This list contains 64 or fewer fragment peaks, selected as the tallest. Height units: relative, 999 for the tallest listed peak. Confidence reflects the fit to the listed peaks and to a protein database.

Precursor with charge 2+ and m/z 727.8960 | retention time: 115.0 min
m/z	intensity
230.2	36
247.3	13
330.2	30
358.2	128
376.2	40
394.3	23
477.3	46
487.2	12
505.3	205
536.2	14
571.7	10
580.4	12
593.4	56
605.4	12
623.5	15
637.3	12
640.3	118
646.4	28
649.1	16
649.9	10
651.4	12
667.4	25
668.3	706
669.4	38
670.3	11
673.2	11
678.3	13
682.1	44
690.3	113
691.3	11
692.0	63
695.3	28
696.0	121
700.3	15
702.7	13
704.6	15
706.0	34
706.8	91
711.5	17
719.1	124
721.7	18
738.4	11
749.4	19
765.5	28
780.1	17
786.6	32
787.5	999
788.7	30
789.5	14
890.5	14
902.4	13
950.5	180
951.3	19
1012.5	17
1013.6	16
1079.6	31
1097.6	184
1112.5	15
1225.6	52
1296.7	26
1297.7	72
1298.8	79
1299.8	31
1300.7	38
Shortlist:
- (+229.16)-QFYPPGC(+57.02)K(+229.16) (99%)
Calculated mass: 1453.7794 Da
Share of listed intensity explained: 71%
Bond coverage: 6 of 7
Species: Rattus norvegicus
Measured neutral mass: 1453.777 Da
Order not fixed by the main ion series: G6-C7
Identified fragments: 330.2 [a1], 358.2 [b1], 376.2 [y1], 394.3 [y5++], 477.3 [a2], 505.3 [b2], 593.4 [y3], 640.3 [a3], 668.3 [b3], 669.4 [b3 13C], 690.3 [y4], 691.3 [y4 13C], 719.1 [prec-H2O++], 765.5 [b4], 787.5 [y5], 950.5 [y6], 951.3 [y6 13C], 1097.6 [y7]

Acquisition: Sampled organism(s): Rattus norvegicus. The sample: strain: Han Wistar (RjHan:WI); time: 12 weeks on diet; diet: CDAA and CSAA animals mixed in one TMT plex. The digest was prepared with trypsin. MS instrument: Orbitrap Fusion Lumos | fragmentation: CID. Fragment tolerance: 0.5 m/z.